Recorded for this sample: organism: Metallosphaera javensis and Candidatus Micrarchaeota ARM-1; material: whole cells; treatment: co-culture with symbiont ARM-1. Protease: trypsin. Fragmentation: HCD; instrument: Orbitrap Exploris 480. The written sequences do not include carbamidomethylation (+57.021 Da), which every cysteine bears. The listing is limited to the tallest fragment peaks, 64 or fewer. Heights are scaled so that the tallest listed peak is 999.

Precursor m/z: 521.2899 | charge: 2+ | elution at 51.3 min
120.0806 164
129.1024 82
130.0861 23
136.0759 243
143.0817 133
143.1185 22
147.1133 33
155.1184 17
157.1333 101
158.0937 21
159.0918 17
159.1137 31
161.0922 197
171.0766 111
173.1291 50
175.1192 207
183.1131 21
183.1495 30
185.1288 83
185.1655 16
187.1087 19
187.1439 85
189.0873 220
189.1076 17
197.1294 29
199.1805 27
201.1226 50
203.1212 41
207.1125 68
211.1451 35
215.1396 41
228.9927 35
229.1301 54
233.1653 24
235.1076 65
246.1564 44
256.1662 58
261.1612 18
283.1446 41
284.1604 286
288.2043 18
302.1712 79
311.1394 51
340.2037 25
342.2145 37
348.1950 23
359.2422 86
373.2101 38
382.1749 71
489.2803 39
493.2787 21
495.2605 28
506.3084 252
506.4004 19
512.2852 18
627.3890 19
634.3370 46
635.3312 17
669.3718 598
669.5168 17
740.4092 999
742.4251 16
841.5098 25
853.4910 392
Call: STIAYFLAR
Confidence: 99%
Molecular formula: C49H76N12O13
Precursor error: -0.2 ppm
Intensity explained: 83%
Backbone bonds with an ion: 7 of 8
Measured neutral mass: 1040.565 Da
Residues whose order the peaks leave open: S1-T2
Annotated peaks:
120.0806,immonium F
136.0759,immonium Y
157.1333,internal IA-CO
158.0937,y1-NH3+
161.0922,a2+
171.0766,b2-H2O+
175.1192,y1+
185.1288,internal IA
187.1439,internal TI-CO
189.0873,b2+
197.1294,internal TI-H2O
207.1125,internal AY-CO
215.1396,internal TI
229.1301,y2-NH3+
233.1653,internal FL-CO
235.1076,internal AY
246.1564,y2+
261.1612,internal FL
283.1446,internal YF-CO
284.1604,b3-H2O+
302.1712,b3+
311.1394,internal YF
342.2145,y3-NH3+
348.1950,internal IAY
359.2422,y3+
373.2101,b4+
382.1749,internal AYF
489.2803,y4-NH3+
495.2605,internal IAYF
506.3084,y4+
512.2852,parent-H2O++
669.3718,y5+
740.4092,y6+
853.4910,y7+